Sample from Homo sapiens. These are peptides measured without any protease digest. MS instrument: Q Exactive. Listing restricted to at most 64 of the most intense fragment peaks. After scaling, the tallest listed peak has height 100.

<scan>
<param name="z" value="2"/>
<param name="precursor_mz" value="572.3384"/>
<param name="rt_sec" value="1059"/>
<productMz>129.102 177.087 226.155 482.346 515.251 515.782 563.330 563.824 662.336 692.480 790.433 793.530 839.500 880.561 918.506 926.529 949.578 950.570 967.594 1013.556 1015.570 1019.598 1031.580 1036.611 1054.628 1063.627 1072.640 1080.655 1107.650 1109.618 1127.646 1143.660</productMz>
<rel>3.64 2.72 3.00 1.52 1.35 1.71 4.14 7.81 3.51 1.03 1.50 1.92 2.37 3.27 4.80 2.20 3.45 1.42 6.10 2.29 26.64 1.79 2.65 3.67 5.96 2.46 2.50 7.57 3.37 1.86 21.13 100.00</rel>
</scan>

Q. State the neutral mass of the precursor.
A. 1142.662 Da, the result of (m/z minus 1.00728) times 2.

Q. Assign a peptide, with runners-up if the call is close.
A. KPKKPLTSSSA (very high)

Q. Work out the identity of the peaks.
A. 177.087 y2 | 226.155 b2 | 482.346 b4 | 563.330 precursor-H2O(2+) | 563.824 precursor-NH3(2+) | 662.336 y7 | 692.480 b6 | 790.433 y8 | 793.530 b7 | 880.561 b8 | 949.578 b9-H2O | 950.570 b9-NH3 | 967.594 b9 | 1015.570 y10 | 1036.611 b10-H2O | 1054.628 b10

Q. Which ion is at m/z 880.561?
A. m/z 880.561 = b8; the first 8 residues (KPKKPLTS), charge 1+.

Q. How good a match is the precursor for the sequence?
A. The m/z calculates to 572.3402, so the error is -3.2 ppm.

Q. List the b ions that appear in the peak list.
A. b2, b4, b6, b7, b8, b9 and b10.